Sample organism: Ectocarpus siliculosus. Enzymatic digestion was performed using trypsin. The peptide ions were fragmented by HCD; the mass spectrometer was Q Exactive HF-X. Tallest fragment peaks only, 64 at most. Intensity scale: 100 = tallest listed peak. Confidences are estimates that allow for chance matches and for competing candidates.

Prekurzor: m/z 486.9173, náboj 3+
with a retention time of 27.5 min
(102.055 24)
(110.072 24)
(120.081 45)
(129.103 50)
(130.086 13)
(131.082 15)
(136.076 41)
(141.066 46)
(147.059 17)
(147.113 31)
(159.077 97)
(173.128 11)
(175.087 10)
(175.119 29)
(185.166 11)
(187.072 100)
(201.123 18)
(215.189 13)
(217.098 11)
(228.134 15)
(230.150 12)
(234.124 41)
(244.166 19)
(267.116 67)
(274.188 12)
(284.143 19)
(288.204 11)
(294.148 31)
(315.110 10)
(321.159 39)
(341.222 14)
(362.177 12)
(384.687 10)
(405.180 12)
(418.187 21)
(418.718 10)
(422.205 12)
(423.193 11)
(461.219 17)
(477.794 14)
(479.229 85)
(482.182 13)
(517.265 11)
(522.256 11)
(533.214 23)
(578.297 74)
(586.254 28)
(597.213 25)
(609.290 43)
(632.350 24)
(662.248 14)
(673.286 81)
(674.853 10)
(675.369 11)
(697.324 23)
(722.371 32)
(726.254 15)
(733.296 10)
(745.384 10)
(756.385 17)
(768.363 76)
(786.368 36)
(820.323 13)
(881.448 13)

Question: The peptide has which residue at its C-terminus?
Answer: K (lysine).

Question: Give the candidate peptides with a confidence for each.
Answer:
1. STVHSANALVGTC[Propionamide]K (prob. 90%)

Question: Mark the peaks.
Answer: y1 (147.113) | y2 (321.159) | y3 (422.205) | y4 (479.229) | y5 (578.297) | b7 (697.324) | b8 (768.363) | b8(2+) (384.687) | b9 (881.448) | y1-H2O (129.103) | y1-NH3 (130.086) | y3-NH3 (405.180) | y4-H2O (461.219) | Imm-H (110.072)

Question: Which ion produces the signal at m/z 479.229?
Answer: mz=479.229; ion=y4; description=the last 4 residues (GTCK), charge 1+

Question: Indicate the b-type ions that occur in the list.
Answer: b7, b8 and b9.

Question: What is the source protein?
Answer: Glucose-methanol-choline oxidoreductase N-terminal domain-containing protein (Esi_0003_0214, D7FW40), residues 529 to 542.